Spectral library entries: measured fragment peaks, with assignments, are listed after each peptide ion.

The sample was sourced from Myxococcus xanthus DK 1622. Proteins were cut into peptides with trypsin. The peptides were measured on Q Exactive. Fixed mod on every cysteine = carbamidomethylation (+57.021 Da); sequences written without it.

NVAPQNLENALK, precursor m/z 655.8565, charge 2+
(214.119; 100) [b2]
(186.124; 94) [a2]
(1026.558; 68) [y9]
(513.783; 44) [y9^2+]
(285.156; 36) [b3]
(226.118; 33) [internal PQ]
(640.403; 27)
(1097.593; 24) [y10]
(801.446; 20) [y7]
(169.097; 18) [internal AP]
(141.102; 14) [internal AP-CO]
(147.113; 14) [y1]
(129.102; 13) [y1-H2O]
(268.128; 12) [b3-NH3]
(549.300; 10) [y10^2+]
(574.316; 10) [y5]
(175.119; 10)
(812.419; 9)
(445.278; 9) [y4]
(110.072; 9)
(130.087; 9) [y1-NH3]
(968.579; 8)
(136.076; 8)
(197.092; 8) [b2-NH3]
(929.501; 8) [y8]
(767.372; 8)
(505.270; 8) [y9-NH3^2+]
(101.071; 7) [immonium Q]
(244.129; 7)
(511.298; 7)
(739.473; 7)
(115.087; 6)
(750.339; 6)
(340.162; 6) [internal PQN]
(127.087; 6)
(687.406; 6) [y6]
(325.187; 5)
(453.246; 5) [internal PQNL]
(267.145; 5) [b3-H2O]
(728.375; 5)
(260.197; 5) [y2]
(201.123; 5)
(120.081; 5)
(912.473; 5) [y8-NH3]
(1009.542; 5)
(554.293; 5)
(198.123; 4) [internal PQ-CO]
(297.192; 4)
(582.288; 4) [internal PQNLE]
(696.332; 4) [internal PQNLEN]
(173.128; 4)
(863.429; 3)
(230.113; 3)
(185.164; 3)
(143.081; 3)
(333.212; 3)
(692.857; 3)
(850.500; 3)
(880.449; 3)
(429.290; 3)
(541.948; 3)
(540.791; 3) [y10-NH3^2+]
(426.233; 3)
(1080.564; 3) [y10-NH3]
Est. probability: 99%

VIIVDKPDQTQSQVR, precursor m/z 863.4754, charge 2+
(1058.518; 100) [y9]
(213.160; 56) [b2]
(326.244; 54) [b3]
(846.448; 33) [y7]
(129.103; 25)
(185.164; 19) [a2]
(244.130; 18) [internal DK]
(961.473; 17) [y8]
(1301.643; 15) [y11]
(425.313; 14) [b4]
(757.402; 12) [y13^2+]
(226.119; 12)
(1400.704; 12) [y12]
(175.120; 7) [y1]
(1186.614; 7) [y10]
(540.338; 7) [b5]
(590.306; 6)
(735.418; 6)
(343.198; 6) [internal VDK]
(594.315; 5)
(700.866; 5) [y12^2+]
(281.221; 5)
(325.185; 4)
(328.188; 4) [internal IVD]
(207.567; 3)
Est. probability: 99%

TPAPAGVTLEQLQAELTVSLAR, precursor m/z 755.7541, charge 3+
(802.442; 100)
(175.119; 71) [y1]
(316.150; 70)
(371.239; 58)
(169.134; 54)
(701.398; 51)
(586.368; 51)
(959.551; 50) [y9]
(159.092; 48)
(197.128; 44)
(646.391; 38) [y6]
(888.512; 33) [y8]
(759.472; 32) [y7]
(717.356; 31)
(429.234; 30)
(326.170; 29)
(199.181; 29)
(830.435; 26)
(515.329; 24)
(1065.559; 24) [b11]
(1350.593; 23)
(446.272; 23) [y4]
(1000.536; 22)
(171.113; 21) [a2]
(244.165; 21)
(602.330; 21)
(1040.534; 20)
(227.176; 13)
(1087.608; 13) [y10]
(397.209; 13)
(402.246; 13)
(201.124; 13)
(242.150; 12) [a3]
(229.118; 12)
(937.496; 12) [b10]
(594.320; 12) [b7]
(1039.544; 11)
(215.139; 11)
(545.341; 11) [y5]
(808.456; 11) [b9]
(484.756; 11)
(185.165; 10)
(187.144; 10)
(243.136; 10)
(286.138; 10)
(1022.544; 10)
(689.371; 10)
(1141.072; 10)
(359.240; 9) [y3]
(1349.585; 9)
(973.547; 9)
(695.367; 9) [b8]
(270.145; 9) [b3]
(1129.522; 9)
(344.177; 9)
(869.435; 9)
(974.510; 8)
(201.087; 8)
(185.129; 8)
(217.082; 8)
(161.093; 8)
(371.196; 8)
(520.275; 8)
(183.078; 8)
Est. probability: 99%

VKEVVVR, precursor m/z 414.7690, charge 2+
(129.102; 100)
(86.097; 81)
(72.082; 57) [immonium V]
(601.367; 42) [y5]
(185.165; 36)
(615.321; 27)
(175.119; 25) [y1]
(70.066; 24)
(84.081; 23) [immonium K-NH3]
(173.092; 20)
(430.240; 16)
(628.342; 15)
(157.134; 14)
(365.235; 14) [y6^2+]
(472.325; 12) [y4]
(102.055; 12) [immonium E]
(213.160; 11)
(110.072; 11)
(201.087; 10)
(101.072; 9)
(716.369; 9)
(472.252; 8)
(136.076; 7)
(155.082; 7)
(228.171; 7) [b2]
(356.722; 6) [y6-NH3^2+]
(84.045; 6) [immonium E-H2O]
(343.210; 6)
(185.129; 6)
(645.333; 5)
(129.066; 5)
(143.118; 5)
(157.097; 5)
(235.120; 5)
(274.187; 5) [y2]
(312.178; 5)
(373.256; 5) [y3]
(240.134; 4)
(357.218; 4)
(186.088; 4)
(258.109; 4)
(729.459; 4) [y6]
(255.145; 4)
(147.113; 4)
(197.129; 4)
(603.346; 4)
(159.076; 4)
(286.138; 4)
(158.093; 4) [y1-NH3]
(131.081; 3)
(74.061; 3)
(171.113; 3)
(112.088; 3) [immonium R-NH3]
(248.161; 3)
(317.193; 3)
(583.357; 3) [y5-H2O]
(257.161; 3) [y2-NH3]
(272.172; 3)
(130.087; 3)
(115.087; 3)
(515.256; 3)
(659.346; 3)
(141.066; 2)
(714.388; 2)
Est. probability: 99%